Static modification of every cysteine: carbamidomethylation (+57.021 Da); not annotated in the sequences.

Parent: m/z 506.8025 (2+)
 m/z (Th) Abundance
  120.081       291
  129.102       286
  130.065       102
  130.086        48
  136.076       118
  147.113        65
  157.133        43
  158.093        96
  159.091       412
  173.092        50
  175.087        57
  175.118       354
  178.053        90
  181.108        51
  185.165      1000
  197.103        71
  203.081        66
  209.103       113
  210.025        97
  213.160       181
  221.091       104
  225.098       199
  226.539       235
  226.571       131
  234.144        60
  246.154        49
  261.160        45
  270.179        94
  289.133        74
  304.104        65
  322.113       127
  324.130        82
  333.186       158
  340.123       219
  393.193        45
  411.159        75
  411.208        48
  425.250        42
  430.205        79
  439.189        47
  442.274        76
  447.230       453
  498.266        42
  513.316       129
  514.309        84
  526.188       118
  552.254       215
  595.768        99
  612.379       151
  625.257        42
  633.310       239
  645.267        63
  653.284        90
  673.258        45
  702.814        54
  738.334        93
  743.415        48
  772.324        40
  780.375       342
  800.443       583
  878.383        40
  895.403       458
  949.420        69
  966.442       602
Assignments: y1 = 175.12; y4 = 442.27; y5 = 513.32; y6 = 612.38; y7 = 743.42; y8 = 800.44; b2 = 213.16; b3 = 270.18; y1-NH3 = 158.09; y4-NH3 = 425.25; a2 = 185.17
Interpretation: VIGMVAPAVR (near certain)
PTMs: none | Formula: C45H81N13O11S | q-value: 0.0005 | From protein: Hydrogenase, Fe-only (Ferpe_0862, H9UBT3) | Protein positions: 221-230 | Protein's organism: Fervidobacterium pennivorans | Measured neutral mass: 1011.590 Da | Order not fixed by the main ion series: V1-I2, P7-V9

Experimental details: The sample originates from Fervidobacterium pennivorans DSM 9078. Sample details: strain: DSM 9078; genome: CP003260. The proteins underwent trypsin digestion. Acquisition was done on Orbitrap Exploris 480.